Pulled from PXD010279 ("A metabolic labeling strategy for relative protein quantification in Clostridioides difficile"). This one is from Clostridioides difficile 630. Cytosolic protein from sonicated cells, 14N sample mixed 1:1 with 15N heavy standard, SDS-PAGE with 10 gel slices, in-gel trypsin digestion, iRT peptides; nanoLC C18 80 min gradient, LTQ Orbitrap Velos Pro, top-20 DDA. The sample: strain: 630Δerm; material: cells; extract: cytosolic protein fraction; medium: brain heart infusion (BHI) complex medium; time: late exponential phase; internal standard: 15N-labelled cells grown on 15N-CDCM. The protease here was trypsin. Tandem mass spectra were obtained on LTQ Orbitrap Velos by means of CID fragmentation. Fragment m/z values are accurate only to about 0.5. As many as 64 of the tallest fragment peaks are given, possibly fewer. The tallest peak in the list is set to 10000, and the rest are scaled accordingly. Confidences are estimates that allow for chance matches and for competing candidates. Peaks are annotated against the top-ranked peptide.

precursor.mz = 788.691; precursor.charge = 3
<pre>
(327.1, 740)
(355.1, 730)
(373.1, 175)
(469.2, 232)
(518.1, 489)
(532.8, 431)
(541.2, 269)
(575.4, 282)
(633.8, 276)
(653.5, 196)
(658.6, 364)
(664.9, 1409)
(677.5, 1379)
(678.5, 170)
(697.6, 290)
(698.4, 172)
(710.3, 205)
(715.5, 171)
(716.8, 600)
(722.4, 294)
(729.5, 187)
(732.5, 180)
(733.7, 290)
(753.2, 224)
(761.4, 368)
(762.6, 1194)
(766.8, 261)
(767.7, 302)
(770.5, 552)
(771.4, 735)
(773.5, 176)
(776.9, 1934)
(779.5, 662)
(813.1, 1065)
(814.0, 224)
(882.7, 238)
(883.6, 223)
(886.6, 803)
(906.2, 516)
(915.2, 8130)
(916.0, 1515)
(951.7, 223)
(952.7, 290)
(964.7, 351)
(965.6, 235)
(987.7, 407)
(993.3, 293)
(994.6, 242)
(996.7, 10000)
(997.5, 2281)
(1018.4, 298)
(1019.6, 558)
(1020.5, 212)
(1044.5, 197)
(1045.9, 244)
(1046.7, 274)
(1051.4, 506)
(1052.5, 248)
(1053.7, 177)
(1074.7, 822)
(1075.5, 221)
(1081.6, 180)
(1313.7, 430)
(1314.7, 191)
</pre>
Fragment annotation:
761.4 y7
532.8 y9++ +FR
633.8 y11++ +SD
677.5 y12++ +S
762.6 y14++ +GI
813.1 y15++ +T
886.6 y16++ +M[Oxidation]
915.2 y17++ +G
996.7 y18++ +Y
664.9 y18+++
1074.7 y20++ +GV
355.1 b4-H2O
518.1 b5-H2O
722.4 b7-H2O
Sequences that fit:
* ESGVYGM[Oxidation]TGISSDFRDIEDAAK | 0.99
Calculated mass: 2363.0587 Da
Share of listed intensity explained: 58%
Cleavages seen: 10 of 21
Source protein: Acetate kinase (ackA, Q18B36)
Taxon: Clostridioides difficile
Measured neutral mass: 2363.051 Da
Order not fixed by the main ion series: E1-S2, G3-V4, G9-I10, S12-D13, F14-R15, D16-K22